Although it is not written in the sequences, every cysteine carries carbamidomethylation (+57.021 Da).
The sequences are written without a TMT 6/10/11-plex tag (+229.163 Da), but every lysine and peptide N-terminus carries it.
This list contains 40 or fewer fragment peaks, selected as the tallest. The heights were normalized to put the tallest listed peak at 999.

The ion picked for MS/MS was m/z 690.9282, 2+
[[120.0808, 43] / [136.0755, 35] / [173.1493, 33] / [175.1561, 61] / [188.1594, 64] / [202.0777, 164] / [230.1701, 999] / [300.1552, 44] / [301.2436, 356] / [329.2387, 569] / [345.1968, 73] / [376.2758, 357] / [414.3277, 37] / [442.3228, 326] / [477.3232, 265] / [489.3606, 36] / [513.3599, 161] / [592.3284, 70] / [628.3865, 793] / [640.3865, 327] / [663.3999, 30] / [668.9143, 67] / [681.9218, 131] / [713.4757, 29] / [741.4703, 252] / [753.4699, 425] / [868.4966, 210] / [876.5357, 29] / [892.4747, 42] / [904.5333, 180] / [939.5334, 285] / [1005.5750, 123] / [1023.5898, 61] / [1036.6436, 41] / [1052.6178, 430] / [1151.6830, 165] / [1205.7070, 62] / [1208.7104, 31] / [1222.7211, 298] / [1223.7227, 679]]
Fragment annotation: 376.2758 is y1; 477.3232 is y2; 640.3865 is y3; 753.4699 is y4; 868.4966 is y5; 939.5334 is y6; 1052.6178 is y7; 329.2387 is b1; 442.3228 is b2; 513.3599 is b3; 628.3865 is b4; 741.4703 is b5; 904.5333 is b6; 1005.5750 is b7; 301.2436 is a1; 414.3277 is a2; 713.4757 is a5; 876.5357 is a6; 681.9218 is parent-18^2; 300.1552 is int LAD; 136.0755 is imm Y; 230.1701 is whole tag
Suggested sequence: VLADIYTK (high, 99%)
Calculated mass: 1379.8430 Da; Precursor mass error: -0.8 ppm; Intensity explained: 76%; Measured neutral mass: 1379.842 Da

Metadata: The analysed material came from Chryseobacterium sp. P567. Sample conditions: strain: WX1; material: cells; time: 24 h; medium: doxycycline degradation medium. Cleaved with trypsin. Instrument used: Orbitrap Exploris 480. Fragmentation used: HCD.